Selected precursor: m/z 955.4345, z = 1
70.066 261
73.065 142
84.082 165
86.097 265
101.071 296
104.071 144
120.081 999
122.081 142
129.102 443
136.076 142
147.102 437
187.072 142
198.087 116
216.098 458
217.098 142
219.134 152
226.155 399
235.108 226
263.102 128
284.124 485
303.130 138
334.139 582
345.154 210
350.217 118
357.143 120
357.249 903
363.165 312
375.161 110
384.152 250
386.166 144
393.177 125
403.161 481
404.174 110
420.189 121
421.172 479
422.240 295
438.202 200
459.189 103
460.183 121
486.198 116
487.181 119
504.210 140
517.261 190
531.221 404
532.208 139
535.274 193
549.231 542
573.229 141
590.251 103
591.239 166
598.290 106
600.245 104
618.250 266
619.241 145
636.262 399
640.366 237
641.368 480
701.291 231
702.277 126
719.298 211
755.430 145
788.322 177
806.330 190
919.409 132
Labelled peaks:
immonium F 120.08
b3 334.14
b5 549.23
b4-18 403.16
b4 421.17
b5-18 531.22
b6 636.26
int(FSQ) 363.17
immonium Q 101.07
b6-18 618.25
immonium L/I 86.10
b7-18 719.30
int(FSQ-18) 345.15
y5 535.27
y5-18 517.26
b8-18 806.33
y2 219.13
b6-17 619.24
b2 187.07
b5-17 532.21
int(SQS) 303.13
a4 393.18
int(SQST) 404.17
ID: ADFSQSTSI
How sure: 0.99
Also possible: none found
Calculated mass: 954.4294 Da
Intensity explained: 44%
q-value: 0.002
Taxon: Homo sapiens
Observed mass: 954.427 Da
Residues whose order the peaks leave open: A1-D2, S8-I9

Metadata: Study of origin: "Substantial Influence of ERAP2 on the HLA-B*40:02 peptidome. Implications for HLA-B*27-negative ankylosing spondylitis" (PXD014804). Species: Homo sapiens. Experimental condition: strain: HMy2.C1R transfected with HLA-B*40:02; material: B lymphoblastoid cells; extract: HLA class I-bound peptides (W6/32 immunoaffinity, acid elution). The peptides were not produced by a protease digestion step. Which instrument and fragmentation? Q Exactive and HCD.